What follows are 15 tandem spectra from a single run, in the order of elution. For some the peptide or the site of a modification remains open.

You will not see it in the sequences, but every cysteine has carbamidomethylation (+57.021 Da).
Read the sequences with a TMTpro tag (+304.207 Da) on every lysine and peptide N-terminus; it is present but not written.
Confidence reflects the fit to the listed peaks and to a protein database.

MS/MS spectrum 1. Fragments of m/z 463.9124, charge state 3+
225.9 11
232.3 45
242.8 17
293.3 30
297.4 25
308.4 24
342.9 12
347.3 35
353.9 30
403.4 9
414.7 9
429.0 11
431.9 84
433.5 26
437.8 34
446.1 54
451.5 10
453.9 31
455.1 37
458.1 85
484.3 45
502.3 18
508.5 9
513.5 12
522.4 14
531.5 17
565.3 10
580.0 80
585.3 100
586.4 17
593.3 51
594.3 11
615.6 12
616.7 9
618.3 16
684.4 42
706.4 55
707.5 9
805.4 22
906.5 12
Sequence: QCLVTHN[+0.9840]GR, probability 99%
Elemental formula: C51[13C]7H97N17[15N]2O18S | Share of listed intensity explained: 63% | Precursor neutral mass: 1388.715 Da | Residues the ladder does not order: Q1-C2, G8-R9
Assigned peaks:
| m/z | ion |
|---|---|
| 232.3 | y2 |
| 242.8 | y4++ |
| 293.3 | y5++ |
| 342.9 | y6++ |
| 347.3 | y3 |
| 403.4 | b4++ |
| 453.9 | b5++ |
| 458.1 | precursor-H2O+++ |
| 484.3 | y4 |
| 513.5 | b6-H2O++ |
| 522.4 | b6++ |
| 565.3 | a2 |
| 580.0 | b7++ |
| 585.3 | y5 |
| 586.4 | y5 iso1 |
| 593.3 | b2 |
| 594.3 | b2 iso1 |
| 684.4 | y6 |
| 706.4 | b3 |
| 707.5 | b3 iso1 |
| 805.4 | b4 |
| 906.5 | b5 |

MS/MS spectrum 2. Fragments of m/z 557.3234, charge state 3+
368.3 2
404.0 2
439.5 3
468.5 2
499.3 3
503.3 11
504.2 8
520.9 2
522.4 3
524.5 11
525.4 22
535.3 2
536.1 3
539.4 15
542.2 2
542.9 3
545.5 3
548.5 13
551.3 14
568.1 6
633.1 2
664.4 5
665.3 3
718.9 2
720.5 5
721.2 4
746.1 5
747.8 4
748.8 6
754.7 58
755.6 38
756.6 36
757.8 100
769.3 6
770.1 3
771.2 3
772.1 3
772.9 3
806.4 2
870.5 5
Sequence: TEEAAAANKR as its M+1 isotope, probability 70%
Precursor neutral mass: 1668.948 Da (M+1 peak)
Assigned peaks:
| m/z | ion |
|---|---|
| 503.3 | y7++ |
| 535.3 | b2 |
| 551.3 | precursor-H2O+++ |
| 568.1 | y8++ |
| 664.4 | b3 |
| 665.3 | b3 iso1 |
| 806.4 | b5 |

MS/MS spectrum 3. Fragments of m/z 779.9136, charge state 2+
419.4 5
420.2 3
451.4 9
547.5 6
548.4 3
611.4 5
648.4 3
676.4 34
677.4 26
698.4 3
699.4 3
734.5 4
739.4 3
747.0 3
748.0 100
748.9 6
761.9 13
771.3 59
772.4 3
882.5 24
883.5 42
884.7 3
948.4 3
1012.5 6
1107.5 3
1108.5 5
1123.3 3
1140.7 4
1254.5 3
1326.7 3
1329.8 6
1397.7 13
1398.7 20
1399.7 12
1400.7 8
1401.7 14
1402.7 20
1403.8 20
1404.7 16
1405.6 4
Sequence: NQEPSSCK as its M+1 isotope, probability 99%
Elemental formula: C52[13C]14H110N14[15N]4O22S | Share of listed intensity explained: 29% | Protein match: PSME3-interacting protein (PSME3IP1, Q9GZU8) | Precursor neutral mass: 1557.813 Da (M+1 peak) | Residues the ladder does not order: P4-S5
Assigned peaks:
| m/z | ion |
|---|---|
| 419.4 | b1 |
| 451.4 | y1 |
| 547.5 | b2 |
| 548.4 | b2 iso1 |
| 611.4 | y2 |
| 648.4 | a3 |
| 676.4 | b3 |
| 698.4 | y3 |
| 771.3 | precursor-NH3++ |
| 882.5 | y5 |
| 1107.5 | b7 |

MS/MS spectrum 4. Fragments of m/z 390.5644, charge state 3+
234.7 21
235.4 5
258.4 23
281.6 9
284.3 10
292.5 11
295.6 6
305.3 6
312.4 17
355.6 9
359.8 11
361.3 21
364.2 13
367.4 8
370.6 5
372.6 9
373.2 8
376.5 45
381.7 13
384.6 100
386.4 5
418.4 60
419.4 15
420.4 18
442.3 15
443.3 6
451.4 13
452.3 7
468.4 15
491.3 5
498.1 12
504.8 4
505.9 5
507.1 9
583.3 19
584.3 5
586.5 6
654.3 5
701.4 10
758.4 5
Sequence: IPADGVHR as its M+1 isotope, probability 99%
Elemental formula: C45[13C]7H86N14[15N]2O14 | Share of listed intensity explained: 63% | Protein match: Histone-lysine N-methyltransferase 2A (KMT2A, Q03164) | Precursor neutral mass: 1168.671 Da (M+1 peak) | Residues the ladder does not order: none
Assigned peaks:
| m/z | ion |
|---|---|
| 234.7 | y4++ |
| 292.5 | y5++ |
| 312.4 | y2 |
| 367.4 | y7-H2O++ |
| 376.5 | y7++ |
| 384.6 | precursor-H2O+++ |
| 418.4 | b1 |
| 419.4 | b1 iso1 |
| 420.4 | b6-H2O++ |
| 468.4 | y4 |
| 498.1 | b7++ |
| 583.3 | y5 |
| 584.3 | y5 iso1 |
| 586.5 | b3 |
| 654.3 | y6 |
| 701.4 | b4 |
| 758.4 | b5 |

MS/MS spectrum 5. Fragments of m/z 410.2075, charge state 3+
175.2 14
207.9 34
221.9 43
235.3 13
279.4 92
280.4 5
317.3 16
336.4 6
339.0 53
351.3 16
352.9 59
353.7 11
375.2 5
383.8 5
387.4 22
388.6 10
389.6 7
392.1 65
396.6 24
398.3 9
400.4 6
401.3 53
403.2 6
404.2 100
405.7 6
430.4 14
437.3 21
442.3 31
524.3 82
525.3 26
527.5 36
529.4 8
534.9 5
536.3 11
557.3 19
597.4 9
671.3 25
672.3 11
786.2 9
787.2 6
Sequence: HDFSFDR as its M+1 isotope, probability 95%
Elemental formula: C49[13C]7H79N13[15N]2O16 | Share of listed intensity explained: 62% | Protein match: Kinesin-like protein KIFC1 (KIFC1, Q9BW19) | Precursor neutral mass: 1227.601 Da (M+1 peak) | Residues the ladder does not order: F5-D6
Assigned peaks:
| m/z | ion |
|---|---|
| 175.2 | y1 |
| 221.9 | b1++ |
| 279.4 | b2++ |
| 336.4 | y5++ |
| 352.9 | b3++ |
| 387.4 | b4-H2O++ |
| 396.6 | b4++ |
| 404.2 | precursor-H2O+++ |
| 437.3 | y3 |
| 442.3 | b1 |
| 524.3 | y4 |
| 525.3 | y4 iso1 |
| 527.5 | b6++ |
| 529.4 | a2 |
| 557.3 | b2 |
| 671.3 | y5 |
| 672.3 | y5 iso1 |

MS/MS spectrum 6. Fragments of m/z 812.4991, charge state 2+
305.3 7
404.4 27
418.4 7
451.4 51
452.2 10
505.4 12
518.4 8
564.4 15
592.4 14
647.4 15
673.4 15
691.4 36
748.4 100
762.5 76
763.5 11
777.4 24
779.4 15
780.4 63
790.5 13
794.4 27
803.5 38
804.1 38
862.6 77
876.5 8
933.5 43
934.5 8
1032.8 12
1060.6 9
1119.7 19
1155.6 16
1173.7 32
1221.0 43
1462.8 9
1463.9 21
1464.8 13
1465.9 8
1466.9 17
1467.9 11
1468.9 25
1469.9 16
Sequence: VTSVGNPTIK, probability 99%
Elemental formula: C60[13C]14H128N14[15N]4O21 | Share of listed intensity explained: 64% | Protein match: Rho guanine nucleotide exchange factor 7 (ARHGEF7, Q14155) | Precursor neutral mass: 1622.984 Da | Residues the ladder does not order: P7-T8
Assigned peaks:
| m/z | ion |
|---|---|
| 404.4 | b1 |
| 451.4 | y1 |
| 452.2 | y1 iso1 |
| 505.4 | b2 |
| 564.4 | y2 or a3 |
| 592.4 | b3 |
| 647.4 | y3-H2O |
| 673.4 | b4-H2O |
| 691.4 | b4 |
| 748.4 | b5 |
| 762.5 | y4 |
| 763.5 | y4 iso1 |
| 803.5 | precursor-H2O++ |
| 862.6 | b6 |
| 876.5 | y5 |
| 933.5 | y6 |
| 934.5 | y6 iso1 |
| 1032.8 | y7 |
| 1060.6 | b8 |
| 1119.7 | y8 |
| 1155.6 | b9-H2O |
| 1173.7 | b9 |

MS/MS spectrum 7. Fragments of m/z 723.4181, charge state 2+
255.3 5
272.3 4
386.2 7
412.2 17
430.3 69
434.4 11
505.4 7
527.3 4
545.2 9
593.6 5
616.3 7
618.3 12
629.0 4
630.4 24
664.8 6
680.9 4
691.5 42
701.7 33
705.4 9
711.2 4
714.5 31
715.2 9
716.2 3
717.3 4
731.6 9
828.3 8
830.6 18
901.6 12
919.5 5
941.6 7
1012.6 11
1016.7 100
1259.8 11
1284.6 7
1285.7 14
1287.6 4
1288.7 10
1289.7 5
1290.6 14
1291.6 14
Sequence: EALLVAN[+0.9840]GTPR, probability 99%
Elemental formula: C57[13C]7H109N15[15N]2O20 | Share of listed intensity explained: 59% | Protein match: Aldehyde dehydrogenase family 16 member A1 (ALDH16A1, Q8IZ83) | Precursor neutral mass: 1444.822 Da | Residues the ladder does not order: G8-T9, P10-R11
Assigned peaks:
| m/z | ion |
|---|---|
| 255.3 | y2-NH3 |
| 272.3 | y2 |
| 412.2 | y4-H2O |
| 430.3 | y4 |
| 434.4 | b1 |
| 505.4 | b2 |
| 527.3 | y5-H2O |
| 545.2 | y5 |
| 616.3 | y6 |
| 618.3 | b3 |
| 714.5 | precursor-H2O++ |
| 731.6 | b4 |
| 828.3 | y8 |
| 830.6 | b5 |
| 901.6 | b6 |
| 941.6 | y9 |
| 1012.6 | y10 |
| 1016.7 | b7 |

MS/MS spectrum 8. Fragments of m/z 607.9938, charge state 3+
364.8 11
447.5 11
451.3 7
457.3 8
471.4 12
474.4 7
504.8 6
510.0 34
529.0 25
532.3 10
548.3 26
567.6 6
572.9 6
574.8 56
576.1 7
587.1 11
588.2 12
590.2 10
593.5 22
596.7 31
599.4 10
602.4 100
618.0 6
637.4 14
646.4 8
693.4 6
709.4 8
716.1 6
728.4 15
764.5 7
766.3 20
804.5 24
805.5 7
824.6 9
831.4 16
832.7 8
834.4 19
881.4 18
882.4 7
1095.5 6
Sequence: IGITN[+0.9840]HDEYSLVR, probability 98%
Elemental formula: C74[13C]7H129N19[15N]2O26 | Share of listed intensity explained: 49% | Protein match: Talin-1 (TLN1, Q9Y490) | Precursor neutral mass: 1820.960 Da | Residues the ladder does not order: I1-I3, S10-V12
Assigned peaks:
| m/z | ion |
|---|---|
| 471.4 | b6++ |
| 474.4 | y4 |
| 510.0 | y8++ |
| 529.0 | b7++ |
| 567.6 | y9++ |
| 588.2 | b3 |
| 593.5 | b8++ |
| 602.4 | precursor-H2O+++ |
| 618.0 | y10++ |
| 637.4 | y5 |
| 709.4 | b10-H2O++ |
| 804.5 | b5 |
| 805.5 | b5 iso1 |
| 824.6 | b12++ |
| 881.4 | y7 |
| 882.4 | y7 iso1 |

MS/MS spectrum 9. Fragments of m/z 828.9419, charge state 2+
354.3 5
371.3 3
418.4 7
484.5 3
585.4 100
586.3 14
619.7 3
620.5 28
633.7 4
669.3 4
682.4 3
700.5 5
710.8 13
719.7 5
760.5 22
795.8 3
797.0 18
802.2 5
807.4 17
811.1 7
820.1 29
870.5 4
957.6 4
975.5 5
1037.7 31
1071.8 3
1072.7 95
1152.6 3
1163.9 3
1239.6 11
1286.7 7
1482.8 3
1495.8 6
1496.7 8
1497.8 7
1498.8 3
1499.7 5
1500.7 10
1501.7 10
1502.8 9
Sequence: LSDSYSN[+0.9840]TLPVR, probability 98%
Elemental formula: C66[13C]7H118N16[15N]2O25 | Share of listed intensity explained: 68% | Protein match: BAR/IMD domain-containing adapter protein 2 (BAIAP2, Q9UQB8) | Precursor neutral mass: 1655.869 Da | Residues the ladder does not order: S4-Y5, P10-V11
Assigned peaks:
| m/z | ion |
|---|---|
| 354.3 | y3-NH3 |
| 371.3 | y3 |
| 418.4 | b1 |
| 484.5 | y4 |
| 585.4 | y5 |
| 586.3 | y5 iso1 |
| 620.5 | b3 |
| 682.4 | y6-H2O |
| 700.5 | y6 |
| 820.1 | precursor-H2O++ |
| 870.5 | b5 |
| 957.6 | b6 |
| 1037.7 | y9 |
| 1072.7 | b7 |
| 1152.6 | y10 |
| 1239.6 | y11 |
| 1286.7 | b9 |
| 1482.8 | b11 |

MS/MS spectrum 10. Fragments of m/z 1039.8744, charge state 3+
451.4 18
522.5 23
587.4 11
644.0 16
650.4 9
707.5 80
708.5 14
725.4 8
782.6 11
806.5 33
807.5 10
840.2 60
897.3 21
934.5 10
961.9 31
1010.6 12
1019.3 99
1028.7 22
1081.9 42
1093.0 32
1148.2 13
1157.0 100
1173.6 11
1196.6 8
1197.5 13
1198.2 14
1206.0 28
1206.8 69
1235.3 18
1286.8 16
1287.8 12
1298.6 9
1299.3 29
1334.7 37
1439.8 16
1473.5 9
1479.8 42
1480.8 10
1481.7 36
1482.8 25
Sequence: TSRPENAIIYNN[+0.9840]NEDFQVGQAK, probability 80%; else TSRPENAIIYN[+0.9840]NNEDFQVGQAK, probability 15%
Positional isomers that this scan does not fully resolve.
Protein match: Transketolase (TKT, P29401) | Precursor neutral mass: 3116.601 Da
Assigned peaks under the best match:
| m/z | ion |
|---|---|
| 451.4 | y1 |
| 522.5 | y2 |
| 587.4 | b8++ |
| 644.0 | b9++ |
| 650.4 | y3 |
| 707.5 | y4 |
| 708.5 | y4 iso1 |
| 725.4 | b10++ |
| 782.6 | b11++ |
| 806.5 | y5 |
| 807.5 | y5 iso1 |
| 840.2 | b12++ |
| 897.3 | b13++ |
| 934.5 | y6 |
| 961.9 | b14++ |
| 1019.3 | b15++ |
| 1081.9 | y7 |
| 1093.0 | b16++ |
| 1157.0 | b17++ |
| 1173.6 | b8 |
| 1196.6 | y8 |
| 1206.0 | b18++ |
| 1235.3 | y19++ |
| 1286.8 | b9 |
| 1287.8 | b9 iso1 |
| 1298.6 | b20++ |
| 1439.8 | y10 |

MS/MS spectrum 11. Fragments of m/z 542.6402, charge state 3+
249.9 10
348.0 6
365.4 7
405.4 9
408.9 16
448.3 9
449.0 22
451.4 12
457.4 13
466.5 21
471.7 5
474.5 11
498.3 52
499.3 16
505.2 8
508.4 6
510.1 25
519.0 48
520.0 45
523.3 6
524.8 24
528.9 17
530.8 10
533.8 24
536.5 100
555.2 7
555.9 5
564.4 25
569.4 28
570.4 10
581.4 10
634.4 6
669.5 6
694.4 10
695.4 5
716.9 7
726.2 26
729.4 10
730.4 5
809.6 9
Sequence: YLLDSCAPLLR as its M+1 isotope, probability 99%
Elemental formula: C67[13C]7H122N16[15N]2O20S | Share of listed intensity explained: 65% | Protein match: Stalled ribosome sensor GCN1 (GCN1, Q92616) | Precursor neutral mass: 1624.899 Da (M+1 peak) | Residues the ladder does not order: Y1-L2, P8-L9
Assigned peaks:
| m/z | ion |
|---|---|
| 249.9 | y4++ |
| 365.4 | y6++ |
| 405.4 | b4++ |
| 408.9 | y7++ |
| 449.0 | b5++ |
| 457.4 | y8-H2O++ |
| 466.5 | y8++ |
| 498.3 | y4 |
| 499.3 | y4 iso1 |
| 523.3 | y9++ |
| 528.9 | b6++ |
| 536.5 | precursor-H2O+++ |
| 555.2 | b7-H2O++ |
| 564.4 | b7++ |
| 569.4 | y5 |
| 570.4 | y5 iso1 |
| 581.4 | b2 |
| 669.5 | b9++ |
| 694.4 | b3 |
| 695.4 | b3 iso1 |
| 716.9 | b10-H2O++ |
| 726.2 | b10++ |
| 729.4 | y6 |
| 730.4 | y6 iso1 |
| 809.6 | b4 |

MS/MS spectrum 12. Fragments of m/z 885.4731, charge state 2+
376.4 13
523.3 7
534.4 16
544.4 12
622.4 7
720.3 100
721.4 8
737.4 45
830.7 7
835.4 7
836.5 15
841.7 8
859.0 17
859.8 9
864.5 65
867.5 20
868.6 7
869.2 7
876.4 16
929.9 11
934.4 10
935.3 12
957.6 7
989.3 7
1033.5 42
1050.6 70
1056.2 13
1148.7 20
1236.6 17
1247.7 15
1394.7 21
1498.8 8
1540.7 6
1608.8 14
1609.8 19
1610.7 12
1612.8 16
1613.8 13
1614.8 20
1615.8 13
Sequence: AFVDVVN[+0.9840]GEYVPR, probability 99%
Elemental formula: C75[13C]7H125N17[15N]2O24 | Share of listed intensity explained: 58% | Protein match: Unconventional prefoldin RPB5 interactor 1 (URI1, O94763) | Precursor neutral mass: 1768.932 Da | Residues the ladder does not order: G8-E9, Y10-V11, P12-R13
Assigned peaks:
| m/z | ion |
|---|---|
| 376.4 | b1 |
| 523.3 | b2 |
| 534.4 | y4 |
| 622.4 | b3 |
| 720.3 | y6 |
| 721.4 | y6 iso1 |
| 737.4 | b4 |
| 835.4 | y7 |
| 836.5 | b5 |
| 876.4 | precursor-H2O++ |
| 934.4 | y8 |
| 1033.5 | y9 |
| 1050.6 | b7 |
| 1148.7 | y10 |
| 1236.6 | b9 |
| 1247.7 | y11 |
| 1394.7 | y12 |
| 1498.8 | b11 |

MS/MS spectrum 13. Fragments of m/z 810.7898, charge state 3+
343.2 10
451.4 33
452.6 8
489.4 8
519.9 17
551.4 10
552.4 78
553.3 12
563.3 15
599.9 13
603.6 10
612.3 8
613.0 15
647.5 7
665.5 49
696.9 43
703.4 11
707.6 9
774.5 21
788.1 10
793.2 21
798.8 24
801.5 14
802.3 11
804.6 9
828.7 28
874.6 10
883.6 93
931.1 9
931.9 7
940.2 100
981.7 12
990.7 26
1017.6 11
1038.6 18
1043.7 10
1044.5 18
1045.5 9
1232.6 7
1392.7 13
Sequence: AITIAN[+0.9840]QTNCPLYITK, probability 60%; else AITIANQ[+0.9840]TNCPLYITK, probability 20%; else AITIANQTN[+0.9840]CPLYITK, probability 15%
Positional isomers that this scan does not fully resolve.
Protein match: Dihydropyrimidinase-related protein 2 (DPYSL2, Q16555) | Precursor neutral mass: 2429.348 Da
Assigned peaks under the best match:
| m/z | ion |
|---|---|
| 451.4 | y1 |
| 489.4 | b2 |
| 519.9 | y6++ |
| 552.4 | y2 |
| 553.3 | y2 iso1 |
| 599.9 | y7++ |
| 647.5 | y3-H2O |
| 665.5 | y3 |
| 696.9 | b10++ |
| 703.4 | b4 |
| 707.6 | y9++ |
| 774.5 | b5 |
| 828.7 | y4 |
| 874.6 | b13-H2O++ |
| 883.6 | b13++ |
| 931.1 | b14-H2O++ |
| 940.2 | b14++ |
| 981.7 | b15-H2O++ |
| 990.7 | b15++ |
| 1017.6 | b7 |
| 1038.6 | y6 |
| 1232.6 | b9 |
| 1392.7 | b10 |

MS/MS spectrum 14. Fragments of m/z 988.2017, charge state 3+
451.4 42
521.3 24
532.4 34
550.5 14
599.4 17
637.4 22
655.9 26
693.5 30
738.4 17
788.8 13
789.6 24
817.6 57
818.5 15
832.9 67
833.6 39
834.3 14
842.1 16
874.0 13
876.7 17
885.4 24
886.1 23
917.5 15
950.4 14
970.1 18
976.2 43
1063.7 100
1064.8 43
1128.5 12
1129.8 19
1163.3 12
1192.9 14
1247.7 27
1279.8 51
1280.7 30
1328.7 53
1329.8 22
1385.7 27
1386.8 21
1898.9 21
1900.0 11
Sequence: TDPPAVN[+0.9840]GASLGPSISEPDLTSVK as its M+1 isotope, probability 90%
Elemental formula: C117[13C]14H215N27[15N]4O45 | Share of listed intensity explained: 76% | Protein match: Tyrosine-protein phosphatase non-receptor type 14 (PTPN14, Q15678) | Precursor neutral mass: 2961.583 Da (M+1 peak) | Residues the ladder does not order: T1-D2, P3-A9, P13-I15, P18-L20
Assigned peaks:
| m/z | ion |
|---|---|
| 451.4 | y1 |
| 521.3 | b2 |
| 532.4 | y2-H2O or y7++ |
| 550.5 | y2 |
| 637.4 | y3 |
| 693.5 | b12++ |
| 738.4 | y4 |
| 788.8 | y12++ |
| 817.6 | y13++ |
| 832.9 | b15-H2O++ |
| 842.1 | b15++ |
| 874.0 | y14++ |
| 876.7 | b16-H2O++ |
| 885.4 | b16++ or b6 |
| 917.5 | y15++ |
| 950.4 | b17++ |
| 1063.7 | y7 |
| 1064.8 | y7 iso1 |
| 1128.5 | b9 |
| 1163.3 | b21++ |
| 1192.9 | y8 |
| 1279.8 | y9 |
| 1280.7 | y9 iso1 |
| 1328.7 | b11 |
| 1329.8 | b11 iso1 |
| 1385.7 | b12 |
| 1386.8 | b12 iso1 |
| 1898.9 | b17 |
| 1900.0 | b17 iso1 |

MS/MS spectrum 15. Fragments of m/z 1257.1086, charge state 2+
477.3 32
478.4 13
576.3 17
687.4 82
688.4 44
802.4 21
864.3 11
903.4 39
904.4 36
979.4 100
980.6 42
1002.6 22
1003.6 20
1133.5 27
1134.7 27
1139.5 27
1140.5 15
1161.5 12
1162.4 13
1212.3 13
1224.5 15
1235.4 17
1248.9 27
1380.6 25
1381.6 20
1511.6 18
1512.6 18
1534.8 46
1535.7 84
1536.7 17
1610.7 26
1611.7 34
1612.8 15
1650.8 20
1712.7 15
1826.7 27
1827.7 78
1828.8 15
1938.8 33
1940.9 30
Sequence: GDVCQDCIQMVTDIQTAVR, probability 99%
Elemental formula: C96[13C]7H174N28[15N]2O36S3 | Share of listed intensity explained: 61% | Protein match: Prosaposin (PSAP, P07602) | Precursor neutral mass: 2512.203 Da | Residues the ladder does not order: G1-D2, C4-Q5, I8-Q9, I14-R19
Assigned peaks:
| m/z | ion |
|---|---|
| 477.3 | b2 |
| 478.4 | b2 iso1 |
| 576.3 | b3 |
| 687.4 | y6 |
| 688.4 | y6 iso1 |
| 802.4 | y7 |
| 864.3 | b5 |
| 903.4 | y8 |
| 979.4 | b6 |
| 980.6 | b6 iso1 |
| 1002.6 | y9 |
| 1133.5 | y10 |
| 1139.5 | b7 |
| 1140.5 | b7 iso1 |
| 1224.5 | a8 |
| 1235.4 | b8-NH3 |
| 1248.9 | precursor-NH3++ |
| 1380.6 | b9 |
| 1381.6 | b9 iso1 |
| 1511.6 | b10 |
| 1512.6 | b10 iso1 |
| 1534.8 | y13 |
| 1610.7 | b11 |
| 1826.7 | b13 |

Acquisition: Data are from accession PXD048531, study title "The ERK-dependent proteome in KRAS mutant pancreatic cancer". Taxonomy: Homo sapiens. Recorded for this sample: material: cultured cells; health: pancreatic ductal adenocarcinoma (KRAS mutant); extract: total peptides (global proteome); multiplexed conditions: SCH772984 1 uM vs vehicle (DMSO), 1 h and 24 h; fraction: 15. The digestion used trypsin. Measured on Orbitrap Fusion Lumos (CID). The fragment scans are low resolution (about ±0.5 m/z).